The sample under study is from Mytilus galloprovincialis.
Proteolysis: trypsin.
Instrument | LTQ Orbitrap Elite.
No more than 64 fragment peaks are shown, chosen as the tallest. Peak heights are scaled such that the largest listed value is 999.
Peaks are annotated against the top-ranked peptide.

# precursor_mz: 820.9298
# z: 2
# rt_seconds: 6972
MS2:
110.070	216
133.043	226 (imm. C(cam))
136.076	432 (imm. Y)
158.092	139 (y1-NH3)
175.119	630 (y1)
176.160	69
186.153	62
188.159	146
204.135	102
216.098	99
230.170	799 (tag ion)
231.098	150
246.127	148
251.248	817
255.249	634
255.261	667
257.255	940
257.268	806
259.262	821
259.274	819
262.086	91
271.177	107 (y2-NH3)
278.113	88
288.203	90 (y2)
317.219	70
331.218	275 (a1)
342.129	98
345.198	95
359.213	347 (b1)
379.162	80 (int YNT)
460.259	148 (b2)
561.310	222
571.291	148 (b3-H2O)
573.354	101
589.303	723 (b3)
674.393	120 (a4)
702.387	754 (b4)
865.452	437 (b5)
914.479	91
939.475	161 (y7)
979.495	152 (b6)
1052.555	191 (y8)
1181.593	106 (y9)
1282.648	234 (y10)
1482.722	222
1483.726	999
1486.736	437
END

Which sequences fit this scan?
(tmt)-ETEIYNTC(cam)LLR (secure, 99%)

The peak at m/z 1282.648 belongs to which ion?
m/z 1282.648 is assigned as y10, that is, the last 10 residues (TEIYNTCLLR), charge 1+.

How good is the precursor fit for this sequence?
Calculated m/z 820.9294 implies an error of +0.5 ppm.